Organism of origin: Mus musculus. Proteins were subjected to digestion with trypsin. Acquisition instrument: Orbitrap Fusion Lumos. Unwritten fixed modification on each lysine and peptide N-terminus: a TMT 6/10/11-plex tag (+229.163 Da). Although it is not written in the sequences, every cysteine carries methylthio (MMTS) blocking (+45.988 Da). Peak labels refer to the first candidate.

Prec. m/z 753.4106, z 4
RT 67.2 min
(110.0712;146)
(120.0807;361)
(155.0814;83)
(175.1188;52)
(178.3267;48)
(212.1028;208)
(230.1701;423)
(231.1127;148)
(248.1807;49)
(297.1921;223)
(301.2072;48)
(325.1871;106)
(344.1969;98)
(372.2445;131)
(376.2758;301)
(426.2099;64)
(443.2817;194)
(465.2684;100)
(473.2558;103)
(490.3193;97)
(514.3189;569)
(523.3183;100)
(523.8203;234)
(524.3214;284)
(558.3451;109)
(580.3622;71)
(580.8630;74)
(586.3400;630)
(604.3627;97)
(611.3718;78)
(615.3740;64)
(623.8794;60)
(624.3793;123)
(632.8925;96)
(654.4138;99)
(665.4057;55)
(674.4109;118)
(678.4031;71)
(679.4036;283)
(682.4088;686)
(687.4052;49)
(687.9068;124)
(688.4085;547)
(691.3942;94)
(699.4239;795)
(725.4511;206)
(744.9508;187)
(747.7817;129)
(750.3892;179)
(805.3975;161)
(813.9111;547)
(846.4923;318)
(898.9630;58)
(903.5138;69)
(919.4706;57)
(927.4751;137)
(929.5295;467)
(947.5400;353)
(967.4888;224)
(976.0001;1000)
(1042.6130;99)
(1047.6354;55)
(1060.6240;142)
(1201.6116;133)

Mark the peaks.
120.08: imm(F); 155.08: int PG; 212.10: int PN; 230.17: cleaved tag; 325.19: int LPGG; 376.28: y1; 426.21: int PGRD; 473.26: b3; 490.32: y2; 558.35: a4; 586.34: b4; 604.36: y3; 691.39: y4; 699.42: b5; 805.40: y13-NH3++; 813.91: y13++; 846.49: b6; 898.96: y15++; 927.48: y16++; 929.53: b7-H2O; 947.54: b7; 967.49: y17-NH3++; 976.00: y17++; 1042.61: b8-H2O; 1060.62: b8; 1201.61: y9

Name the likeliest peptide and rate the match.
GEGILFTLPGGIPGRDPNANNSNNK
P(correct): 99%